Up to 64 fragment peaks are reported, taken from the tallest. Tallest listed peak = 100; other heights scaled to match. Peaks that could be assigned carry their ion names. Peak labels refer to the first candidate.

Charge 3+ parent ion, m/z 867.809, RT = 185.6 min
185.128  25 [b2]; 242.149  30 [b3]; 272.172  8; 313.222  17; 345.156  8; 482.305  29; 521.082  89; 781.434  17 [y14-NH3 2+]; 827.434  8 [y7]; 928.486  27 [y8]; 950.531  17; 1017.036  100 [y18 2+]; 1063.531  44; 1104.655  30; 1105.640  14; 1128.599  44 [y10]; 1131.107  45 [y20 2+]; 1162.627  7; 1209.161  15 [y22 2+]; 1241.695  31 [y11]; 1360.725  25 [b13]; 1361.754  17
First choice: IAGVN[Deamidated]IPDNKHTVISLTYIYGVGR
ID confidence: moderate
Not ruled out: IAGVNIPDNKHTVISLTYIYGVGR isolated at M+1 (very weak)
Source protein: Small ribosomal subunit protein uS13 (rpsM, Q88QL3) | Protein positions: 4-27 | Species: Pseudomonas putida

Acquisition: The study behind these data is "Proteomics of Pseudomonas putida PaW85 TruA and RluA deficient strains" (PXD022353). Sample: Pseudomonas putida KT2440. Recorded for this sample: strain: PaW85 (KT2440 isogenic); material: whole cells; genotype: rluA deletion; medium: M9 glucose + casamino acids; time: mid-log phase. The digestion used trypsin. Mass spectrometer: LTQ Orbitrap XL.